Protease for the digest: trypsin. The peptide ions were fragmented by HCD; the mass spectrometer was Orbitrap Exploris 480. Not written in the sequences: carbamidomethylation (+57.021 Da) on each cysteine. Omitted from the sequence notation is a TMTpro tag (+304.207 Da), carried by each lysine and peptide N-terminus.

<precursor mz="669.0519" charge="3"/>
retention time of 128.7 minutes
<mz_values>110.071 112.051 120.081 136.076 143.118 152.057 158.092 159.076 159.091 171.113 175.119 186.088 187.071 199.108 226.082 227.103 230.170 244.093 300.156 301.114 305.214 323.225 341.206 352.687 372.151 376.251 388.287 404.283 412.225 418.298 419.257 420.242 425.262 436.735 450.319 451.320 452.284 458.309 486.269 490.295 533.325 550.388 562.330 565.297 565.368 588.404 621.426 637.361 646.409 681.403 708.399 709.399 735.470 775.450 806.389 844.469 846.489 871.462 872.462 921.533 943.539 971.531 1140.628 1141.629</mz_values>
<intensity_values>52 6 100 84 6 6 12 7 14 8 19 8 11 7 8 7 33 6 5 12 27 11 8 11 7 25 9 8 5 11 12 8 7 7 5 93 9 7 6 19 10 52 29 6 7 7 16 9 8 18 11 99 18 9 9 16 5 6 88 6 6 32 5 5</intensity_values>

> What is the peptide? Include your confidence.
AWFYVLGENAVK - almost certain

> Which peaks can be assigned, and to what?
120.081 → immonium F
136.076 → immonium Y
143.118 → LG-28 internal
158.092 → NA-28 internal
159.076 → GE-28 internal
159.091 → immonium W
171.113 → LG internal
186.088 → NA internal
187.071 → GE internal
226.082 → EN-18 internal
244.093 → EN internal
300.156 → LGE internal
301.114 → GEN internal
305.214 → intact tag
372.151 → GENA internal
376.251 → b1
451.320 → y1
550.388 → y2
562.330 → b2
621.426 → y3
681.403 → a3
709.399 → b3
735.470 → y4
844.469 → a4
872.462 → b4
921.533 → y6
943.539 → a5
971.531 → b5
1141.629 → b7

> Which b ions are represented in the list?
b1, b2, b3, b4, b5 and b7.

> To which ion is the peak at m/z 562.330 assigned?
At m/z 562.330 the ion is b2, which denotes the first 2 residues (AW), charge 1+.

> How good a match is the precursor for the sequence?
The theoretical m/z is 669.0516, which gives an error of +0.4 ppm.